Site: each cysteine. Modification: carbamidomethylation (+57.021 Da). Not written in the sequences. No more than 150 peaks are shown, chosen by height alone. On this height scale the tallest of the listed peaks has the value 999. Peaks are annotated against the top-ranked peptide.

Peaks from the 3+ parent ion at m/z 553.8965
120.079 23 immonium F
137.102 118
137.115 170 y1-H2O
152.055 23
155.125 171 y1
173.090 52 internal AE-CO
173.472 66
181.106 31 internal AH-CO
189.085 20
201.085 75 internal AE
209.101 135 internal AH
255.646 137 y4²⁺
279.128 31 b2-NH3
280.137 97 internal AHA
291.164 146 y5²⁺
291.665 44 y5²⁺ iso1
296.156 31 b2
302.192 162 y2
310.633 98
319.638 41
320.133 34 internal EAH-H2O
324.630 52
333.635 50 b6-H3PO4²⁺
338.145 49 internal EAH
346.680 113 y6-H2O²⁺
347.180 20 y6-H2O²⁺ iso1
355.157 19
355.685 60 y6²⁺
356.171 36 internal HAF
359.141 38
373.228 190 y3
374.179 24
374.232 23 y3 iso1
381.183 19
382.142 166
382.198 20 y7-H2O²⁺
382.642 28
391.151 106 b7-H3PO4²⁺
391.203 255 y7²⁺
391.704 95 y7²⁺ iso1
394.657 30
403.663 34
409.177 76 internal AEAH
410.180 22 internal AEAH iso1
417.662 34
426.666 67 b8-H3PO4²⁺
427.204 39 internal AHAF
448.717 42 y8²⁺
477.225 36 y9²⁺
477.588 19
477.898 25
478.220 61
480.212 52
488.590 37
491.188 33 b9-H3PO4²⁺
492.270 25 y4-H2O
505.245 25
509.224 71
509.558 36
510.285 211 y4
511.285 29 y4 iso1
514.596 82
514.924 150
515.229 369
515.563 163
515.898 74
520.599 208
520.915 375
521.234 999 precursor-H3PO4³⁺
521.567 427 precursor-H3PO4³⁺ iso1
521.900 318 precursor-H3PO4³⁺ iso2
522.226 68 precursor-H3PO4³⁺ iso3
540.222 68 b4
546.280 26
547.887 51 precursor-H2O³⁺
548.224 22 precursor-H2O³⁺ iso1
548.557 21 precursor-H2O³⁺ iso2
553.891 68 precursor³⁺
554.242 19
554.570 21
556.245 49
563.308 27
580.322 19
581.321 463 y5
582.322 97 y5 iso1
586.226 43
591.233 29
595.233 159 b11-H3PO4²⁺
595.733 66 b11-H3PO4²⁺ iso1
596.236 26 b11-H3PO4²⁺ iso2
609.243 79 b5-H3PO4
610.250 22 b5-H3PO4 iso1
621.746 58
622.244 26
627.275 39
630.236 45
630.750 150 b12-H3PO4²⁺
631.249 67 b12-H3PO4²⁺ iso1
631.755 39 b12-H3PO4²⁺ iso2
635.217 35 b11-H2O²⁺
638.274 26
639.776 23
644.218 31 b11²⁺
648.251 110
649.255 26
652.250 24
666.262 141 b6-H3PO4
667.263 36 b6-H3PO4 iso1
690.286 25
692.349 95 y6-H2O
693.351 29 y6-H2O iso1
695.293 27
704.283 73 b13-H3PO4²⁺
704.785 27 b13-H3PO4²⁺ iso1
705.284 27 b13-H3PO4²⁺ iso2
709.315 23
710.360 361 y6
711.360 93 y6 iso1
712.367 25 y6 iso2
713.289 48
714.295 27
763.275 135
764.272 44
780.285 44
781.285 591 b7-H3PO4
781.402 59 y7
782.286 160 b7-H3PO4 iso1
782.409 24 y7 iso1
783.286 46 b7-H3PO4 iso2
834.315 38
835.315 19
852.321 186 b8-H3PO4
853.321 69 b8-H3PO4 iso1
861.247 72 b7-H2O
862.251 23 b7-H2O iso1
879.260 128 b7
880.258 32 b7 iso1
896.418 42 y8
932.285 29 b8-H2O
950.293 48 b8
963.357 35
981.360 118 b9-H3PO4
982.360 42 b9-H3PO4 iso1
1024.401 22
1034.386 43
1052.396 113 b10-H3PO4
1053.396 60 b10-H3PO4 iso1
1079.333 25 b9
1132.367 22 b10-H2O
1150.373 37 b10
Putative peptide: ER(+10.01)EDS(+79.97)GDAEAHAFK(+8.01) (confidence 0.99)
Modifications: a heavy SILAC label on R2, phosphorylation on S5 and a heavy SILAC label on K14
Formula: C52[13C]12H97N14[15N]6O29P
Share of listed intensity explained: 71%
Source protein: Bromodomain-containing protein 7 (BRD7, Q9NPI1)
Protein positions: 275-288
Residues whose order the peaks leave open: E1-R2, E3-D4

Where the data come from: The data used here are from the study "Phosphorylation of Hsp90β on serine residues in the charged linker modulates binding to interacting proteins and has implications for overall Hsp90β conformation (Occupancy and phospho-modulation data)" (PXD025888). Origin (species): Homo sapiens. Instrument for these spectra: Orbitrap Fusion.